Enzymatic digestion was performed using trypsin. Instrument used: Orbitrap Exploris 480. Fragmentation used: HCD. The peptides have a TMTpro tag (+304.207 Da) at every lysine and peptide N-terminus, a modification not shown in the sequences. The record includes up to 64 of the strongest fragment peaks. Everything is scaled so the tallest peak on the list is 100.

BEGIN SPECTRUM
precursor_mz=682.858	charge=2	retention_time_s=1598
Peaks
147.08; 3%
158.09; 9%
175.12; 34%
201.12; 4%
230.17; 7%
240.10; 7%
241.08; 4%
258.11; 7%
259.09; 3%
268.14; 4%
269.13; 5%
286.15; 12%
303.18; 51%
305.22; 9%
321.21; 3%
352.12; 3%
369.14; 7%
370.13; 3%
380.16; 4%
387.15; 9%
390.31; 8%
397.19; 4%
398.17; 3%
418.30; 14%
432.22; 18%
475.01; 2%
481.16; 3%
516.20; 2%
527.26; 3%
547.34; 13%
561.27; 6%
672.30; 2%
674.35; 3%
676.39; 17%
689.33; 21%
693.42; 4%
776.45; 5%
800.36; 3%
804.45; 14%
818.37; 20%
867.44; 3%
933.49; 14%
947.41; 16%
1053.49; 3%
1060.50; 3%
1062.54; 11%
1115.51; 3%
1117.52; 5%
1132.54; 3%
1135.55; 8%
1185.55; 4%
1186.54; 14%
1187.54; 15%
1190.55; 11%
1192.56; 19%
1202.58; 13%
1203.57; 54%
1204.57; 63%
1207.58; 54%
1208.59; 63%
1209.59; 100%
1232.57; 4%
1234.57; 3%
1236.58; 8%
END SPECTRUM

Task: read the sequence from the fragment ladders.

The neutral mass of the precursor (m/z 682.858, 2+) is 1363.701 Da.

The y series is read from the C-terminus and starts from water plus a proton (19.018):
y1 175.12: +156.10 = R
y2 303.18: +128.06 = Q
y3 432.22: +129.04 = E
y4 561.27: +129.05 = E
y5 689.33: +128.06 = Q
y6 818.37: +129.04 = E
y7 947.41: +129.04 = E
End of the y ladder to MH+: 417.30 = L/I with the terminal +304.21

b series | from N-terminus | start H+ (1.007):
b1 418.30: +417.29 = L/I with the terminal +304.21
b2 547.34: +129.04 = E
b3 676.39: +129.05 = E
b4 804.45: +128.06 = Q
b5 933.49: +129.04 = E
b6 1062.54: +129.05 = E
From the last b ion to the whole peptide (MH+ - H2O): 284.16 = perhaps Q + R (order unknown)

The matched sequence, IEEQEEQR, has a theoretical mass of 1363.690 Da. Telling L from I takes more than these masses.

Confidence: 0.99
Fragment ions:
175.12 y1 +R
303.18 y2 +Q
432.22 y3 +E
561.27 y4 +E
689.33 y5 +Q
818.37 y6 +E
947.41 y7 +E
418.30 b1 +I
547.34 b2 +E
676.39 b3 +E
804.45 b4 +Q
933.49 b5 +E
1062.54 b6 +E
158.09 y1-17
286.15 y2-17
672.30 y5-17
800.36 y6-18
390.31 a1
776.45 a4
674.35 precursor-17^2
369.14 internal EEQ-18
387.15 internal EEQ
516.20 internal EEQE
305.22 intact tag